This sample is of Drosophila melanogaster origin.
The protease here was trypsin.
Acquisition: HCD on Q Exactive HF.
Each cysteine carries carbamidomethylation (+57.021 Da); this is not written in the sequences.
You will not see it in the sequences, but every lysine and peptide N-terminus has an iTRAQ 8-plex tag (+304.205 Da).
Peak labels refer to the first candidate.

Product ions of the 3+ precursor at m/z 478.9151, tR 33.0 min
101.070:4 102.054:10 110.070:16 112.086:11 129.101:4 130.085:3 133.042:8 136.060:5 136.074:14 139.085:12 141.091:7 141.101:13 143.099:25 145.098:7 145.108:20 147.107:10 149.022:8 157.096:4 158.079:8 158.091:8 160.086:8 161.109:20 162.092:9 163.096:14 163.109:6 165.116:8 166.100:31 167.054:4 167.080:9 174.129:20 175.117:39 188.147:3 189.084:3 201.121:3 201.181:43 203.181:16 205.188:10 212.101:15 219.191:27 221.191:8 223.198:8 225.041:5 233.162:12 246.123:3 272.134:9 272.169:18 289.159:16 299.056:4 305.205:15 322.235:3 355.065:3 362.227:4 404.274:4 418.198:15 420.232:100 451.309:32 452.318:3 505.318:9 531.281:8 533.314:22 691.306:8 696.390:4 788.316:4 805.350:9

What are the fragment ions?
175.117 y1 +R
289.159 y2 +N
418.198 y3 +E
531.281 y4 +I
691.306 y5 +C
805.350 y6 +N
420.232 b1 +D
533.314 b2 +L
158.091 y1-NH3
272.134 y2-NH3
788.316 y6-NH3
505.318 a2
102.054 immonium E
112.086 immonium R-NH3
133.042 immonium C(cam)
305.205 tag ion

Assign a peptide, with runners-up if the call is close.
DLPNCIENR - very high, 99%

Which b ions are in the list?
b1 and b2.

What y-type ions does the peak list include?
y1, y2, y3, y4, y5 and y6.

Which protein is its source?
GH11711p (CG17093, Q9VKT1), residues 1032 to 1040 (shared; other genes: 1).

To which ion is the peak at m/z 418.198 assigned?
The identity of the m/z 418.198 peak is y3: the last 3 residues (ENR), charge 1+.